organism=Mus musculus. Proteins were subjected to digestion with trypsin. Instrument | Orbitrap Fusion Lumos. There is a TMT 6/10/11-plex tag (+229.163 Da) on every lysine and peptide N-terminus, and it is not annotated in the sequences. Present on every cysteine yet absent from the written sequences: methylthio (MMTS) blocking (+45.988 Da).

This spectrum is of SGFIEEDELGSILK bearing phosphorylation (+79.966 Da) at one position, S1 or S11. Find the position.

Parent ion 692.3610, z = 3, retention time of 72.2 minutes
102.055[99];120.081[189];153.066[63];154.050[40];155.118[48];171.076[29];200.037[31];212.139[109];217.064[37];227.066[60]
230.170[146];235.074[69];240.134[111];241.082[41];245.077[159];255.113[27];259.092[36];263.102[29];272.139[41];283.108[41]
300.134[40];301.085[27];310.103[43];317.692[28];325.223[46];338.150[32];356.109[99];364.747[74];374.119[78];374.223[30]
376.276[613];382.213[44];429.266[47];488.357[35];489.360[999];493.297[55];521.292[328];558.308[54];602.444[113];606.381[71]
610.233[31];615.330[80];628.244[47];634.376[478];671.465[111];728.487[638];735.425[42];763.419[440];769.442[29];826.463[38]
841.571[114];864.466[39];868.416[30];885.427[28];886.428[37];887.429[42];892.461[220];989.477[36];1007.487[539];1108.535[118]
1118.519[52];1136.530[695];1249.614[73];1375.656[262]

For b(4) at 634.376, b(7) at 1007.487 and b(8) at 1136.530, S11 gives a match and placement on S1 gives none. The answer is S11, corresponding to SGFIEEDELGS[Phospho]ILK.

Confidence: very strong, 99%
Annotation:
102.06 Imm-E
120.08 Imm-F
227.07 int ED-H2O
230.17 cleaved tag
241.08 int EE-H2O
245.08 int ED
259.09 int EE
356.11 int EED-H2O
364.75 y(5)-H3PO4(2+)
374.12 int EED
374.22 b(2)
376.28 y(1)
489.36 y(2)
493.30 a(3)
521.29 b(3)
602.44 y(3)
606.38 a(4)
634.38 b(4)
671.47 y(4)-H3PO4
728.49 y(5)-H3PO4
735.43 a(5)
763.42 b(5)
769.44 y(4)
826.46 y(5)
841.57 y(6)-H3PO4
864.47 a(6)
892.46 b(6)
989.48 b(7)-H2O
1007.49 b(7)
1108.54 a(8)
1118.52 b(8)-H2O
1136.53 b(8)
1249.61 b(9)
1375.66 b(11)-H3PO4